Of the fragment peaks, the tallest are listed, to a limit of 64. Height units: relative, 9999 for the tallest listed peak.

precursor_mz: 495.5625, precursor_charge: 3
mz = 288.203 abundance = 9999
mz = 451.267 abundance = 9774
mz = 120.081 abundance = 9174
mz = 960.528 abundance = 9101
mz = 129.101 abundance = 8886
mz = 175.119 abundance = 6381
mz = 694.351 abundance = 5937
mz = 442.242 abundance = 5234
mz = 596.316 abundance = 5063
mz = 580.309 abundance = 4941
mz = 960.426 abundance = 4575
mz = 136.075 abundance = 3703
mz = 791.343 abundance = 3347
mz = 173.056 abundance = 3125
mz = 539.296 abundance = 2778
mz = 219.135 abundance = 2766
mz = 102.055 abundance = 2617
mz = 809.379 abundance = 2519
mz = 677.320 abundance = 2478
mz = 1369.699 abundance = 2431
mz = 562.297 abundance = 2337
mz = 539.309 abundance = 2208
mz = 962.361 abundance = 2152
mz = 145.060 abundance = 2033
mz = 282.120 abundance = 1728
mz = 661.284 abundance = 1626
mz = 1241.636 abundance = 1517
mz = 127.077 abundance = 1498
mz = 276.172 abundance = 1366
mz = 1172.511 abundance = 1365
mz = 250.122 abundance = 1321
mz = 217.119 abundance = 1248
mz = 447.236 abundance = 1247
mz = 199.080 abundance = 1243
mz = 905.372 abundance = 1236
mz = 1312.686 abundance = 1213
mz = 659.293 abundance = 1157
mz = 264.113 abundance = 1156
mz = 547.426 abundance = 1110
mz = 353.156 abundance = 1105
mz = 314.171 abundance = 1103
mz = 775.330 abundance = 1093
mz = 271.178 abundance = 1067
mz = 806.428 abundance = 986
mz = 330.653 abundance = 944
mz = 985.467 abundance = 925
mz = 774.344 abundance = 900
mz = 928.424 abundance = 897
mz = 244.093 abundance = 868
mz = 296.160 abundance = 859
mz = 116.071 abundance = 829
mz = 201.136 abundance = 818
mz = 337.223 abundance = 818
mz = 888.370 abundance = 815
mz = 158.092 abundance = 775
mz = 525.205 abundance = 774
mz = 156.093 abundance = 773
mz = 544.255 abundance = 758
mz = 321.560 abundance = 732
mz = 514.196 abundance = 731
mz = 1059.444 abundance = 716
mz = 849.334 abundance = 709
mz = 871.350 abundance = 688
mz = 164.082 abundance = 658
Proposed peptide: FKGNNDDNEYLR, very strong
Formula: C63H93N19O23; Monoisotopic mass: 1483.6692 Da; Mass error: -2.4 ppm; Matched intensity: 43%; Backbone bonds with an ion: 8 of 11; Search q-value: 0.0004; Neutral mass: 1483.666 Da; Cleavage: one end was not made by the enzyme
Explained peaks: imm E (102.055), imm F (120.081), imm Y (136.075), y1-NH3 (158.092), y1 (175.119), NE internal (244.093), y2-NH3 (271.178), b2 (276.172), y2 (288.203), b4 (447.236), y3 (451.267), b5-NH3 (544.255), y4-H2O (562.297), y4 (580.309), y5-NH3 (677.320), y5 (694.351), y6 (809.379), b8 (905.372)

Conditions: The digesting enzyme was trypsin.